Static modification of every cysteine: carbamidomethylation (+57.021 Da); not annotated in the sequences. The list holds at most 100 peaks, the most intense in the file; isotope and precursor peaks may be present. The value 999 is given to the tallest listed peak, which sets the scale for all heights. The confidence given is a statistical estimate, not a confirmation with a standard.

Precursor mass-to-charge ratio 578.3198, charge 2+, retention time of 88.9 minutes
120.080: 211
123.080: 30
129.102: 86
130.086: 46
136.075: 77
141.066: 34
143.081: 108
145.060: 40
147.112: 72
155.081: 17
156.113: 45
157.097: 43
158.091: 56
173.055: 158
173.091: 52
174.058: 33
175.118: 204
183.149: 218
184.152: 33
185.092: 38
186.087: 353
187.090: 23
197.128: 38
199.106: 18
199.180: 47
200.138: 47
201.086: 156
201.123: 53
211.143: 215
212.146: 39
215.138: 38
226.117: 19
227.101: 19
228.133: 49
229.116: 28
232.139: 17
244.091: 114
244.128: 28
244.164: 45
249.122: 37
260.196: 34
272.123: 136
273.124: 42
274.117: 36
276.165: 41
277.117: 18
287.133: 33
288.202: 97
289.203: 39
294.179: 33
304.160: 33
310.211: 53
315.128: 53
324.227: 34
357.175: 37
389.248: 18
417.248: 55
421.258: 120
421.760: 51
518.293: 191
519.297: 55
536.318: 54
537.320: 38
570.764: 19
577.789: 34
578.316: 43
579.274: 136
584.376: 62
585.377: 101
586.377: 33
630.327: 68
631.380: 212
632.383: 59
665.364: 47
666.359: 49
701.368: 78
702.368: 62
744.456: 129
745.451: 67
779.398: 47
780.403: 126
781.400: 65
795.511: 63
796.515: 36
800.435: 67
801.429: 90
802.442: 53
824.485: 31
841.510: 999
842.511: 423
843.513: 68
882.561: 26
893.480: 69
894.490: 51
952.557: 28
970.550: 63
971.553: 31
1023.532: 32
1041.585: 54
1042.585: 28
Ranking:
  [+43.0058]-AAEPLLTLER, secure
Mods: carbamylation on the N-terminus
Chemical formula: C50H86N14O17
Precursor error: -3.9 ppm
Backbone bonds with an ion: 9 of 9
Protein: Ribosome quality control complex subunit NEMF (NEMF, O60524)
Protein positions: 160-169
Residues whose order the peaks leave open: none
What each peak is:
158.091  a2
175.118  y1
186.087  b2
187.090  b2 M+1
287.133  a3
304.160  y2
315.128  b3
324.227  int PLL
417.248  y3
421.258  y7 2+
421.760  y7 2+ M+1
518.293  y4
519.297  y4 M+1
578.316  prec 2+
631.380  y5
632.383  y5 M+1
744.456  y6
824.485  y7-NH3
841.510  y7
842.511  y7 M+1
843.513  y7 M+2
970.550  y8
971.553  y8 M+1
1041.585  y9
1042.585  y9 M+1

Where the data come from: The sample was prepared from Homo sapiens. The digesting enzyme was trypsin. For these spectra the fragmentation method was HCD.